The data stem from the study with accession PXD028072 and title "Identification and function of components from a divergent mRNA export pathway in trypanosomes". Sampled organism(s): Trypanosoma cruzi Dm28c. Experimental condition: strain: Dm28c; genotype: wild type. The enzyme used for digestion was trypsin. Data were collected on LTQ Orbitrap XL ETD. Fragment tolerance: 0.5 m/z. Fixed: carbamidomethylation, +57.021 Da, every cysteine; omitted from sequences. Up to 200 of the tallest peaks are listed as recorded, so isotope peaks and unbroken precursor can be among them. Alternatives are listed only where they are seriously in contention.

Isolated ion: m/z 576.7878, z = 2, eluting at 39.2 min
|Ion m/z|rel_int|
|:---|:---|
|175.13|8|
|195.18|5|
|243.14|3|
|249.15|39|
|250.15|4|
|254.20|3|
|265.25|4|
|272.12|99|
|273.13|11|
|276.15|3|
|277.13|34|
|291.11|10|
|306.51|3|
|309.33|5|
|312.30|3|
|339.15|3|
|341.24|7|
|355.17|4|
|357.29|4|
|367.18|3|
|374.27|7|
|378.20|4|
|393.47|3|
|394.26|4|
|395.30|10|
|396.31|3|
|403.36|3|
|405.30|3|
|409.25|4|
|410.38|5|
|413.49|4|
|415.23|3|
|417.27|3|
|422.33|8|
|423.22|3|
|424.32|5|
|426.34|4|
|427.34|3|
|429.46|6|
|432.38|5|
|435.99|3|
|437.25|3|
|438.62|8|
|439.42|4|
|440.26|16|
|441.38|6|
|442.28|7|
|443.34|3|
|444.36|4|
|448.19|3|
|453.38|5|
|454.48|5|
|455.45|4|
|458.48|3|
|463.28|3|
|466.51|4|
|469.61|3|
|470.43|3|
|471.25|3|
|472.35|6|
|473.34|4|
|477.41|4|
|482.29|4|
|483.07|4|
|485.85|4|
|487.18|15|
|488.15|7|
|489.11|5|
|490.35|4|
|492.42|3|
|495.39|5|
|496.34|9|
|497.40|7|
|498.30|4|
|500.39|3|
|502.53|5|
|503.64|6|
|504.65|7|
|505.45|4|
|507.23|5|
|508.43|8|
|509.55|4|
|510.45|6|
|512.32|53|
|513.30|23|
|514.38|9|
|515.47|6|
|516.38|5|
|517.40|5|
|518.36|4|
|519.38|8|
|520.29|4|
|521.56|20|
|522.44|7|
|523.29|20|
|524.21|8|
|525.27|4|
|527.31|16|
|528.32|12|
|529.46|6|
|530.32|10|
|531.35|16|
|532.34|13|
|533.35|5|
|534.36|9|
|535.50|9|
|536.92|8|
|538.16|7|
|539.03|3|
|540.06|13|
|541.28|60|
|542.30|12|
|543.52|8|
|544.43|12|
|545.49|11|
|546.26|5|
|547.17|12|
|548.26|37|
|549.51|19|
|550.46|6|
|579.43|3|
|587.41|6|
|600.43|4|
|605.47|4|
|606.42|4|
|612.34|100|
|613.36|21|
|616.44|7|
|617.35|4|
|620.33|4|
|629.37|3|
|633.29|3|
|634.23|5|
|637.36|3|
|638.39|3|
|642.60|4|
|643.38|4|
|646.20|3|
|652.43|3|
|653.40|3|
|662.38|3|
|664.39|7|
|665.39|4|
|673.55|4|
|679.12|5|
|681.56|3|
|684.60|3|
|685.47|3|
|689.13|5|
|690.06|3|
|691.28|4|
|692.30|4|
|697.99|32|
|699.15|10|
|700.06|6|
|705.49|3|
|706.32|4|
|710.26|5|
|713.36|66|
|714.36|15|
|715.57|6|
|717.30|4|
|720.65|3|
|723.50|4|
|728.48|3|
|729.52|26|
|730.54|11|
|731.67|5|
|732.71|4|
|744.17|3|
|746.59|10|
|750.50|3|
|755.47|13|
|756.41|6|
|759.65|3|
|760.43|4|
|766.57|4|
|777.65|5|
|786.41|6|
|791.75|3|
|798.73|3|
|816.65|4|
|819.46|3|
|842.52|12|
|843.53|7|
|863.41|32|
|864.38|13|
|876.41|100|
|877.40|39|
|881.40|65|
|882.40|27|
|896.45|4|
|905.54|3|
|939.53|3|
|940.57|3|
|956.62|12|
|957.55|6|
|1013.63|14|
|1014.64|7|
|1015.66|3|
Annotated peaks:
175.13: y_1 +R
272.12: y_2 +P
612.34: y_5 +PQD
713.36: y_6 +T
876.41: y_7 +Y
277.13: b_2 +YL
440.26: b_3 +Y
541.28: b_4 +T
638.39: b_5 +P
881.40: b_7 +QD
523.29: b_4-18
620.33: b_5-18
863.41: b_7-18
249.15: a_2
441.38: b_3 13C
524.21: b_4-18 13C
542.30: b_4 13C
613.36: y_5 13C
714.36: y_6 13C
877.40: y_7 13C
882.40: b_7 13C
Proposed peptide: YLYTPQDPR
How sure: 99%
Alternatives: -
Molecular formula: C53H77N13O16; Calculated monoisotopic mass: 1151.5611 Da; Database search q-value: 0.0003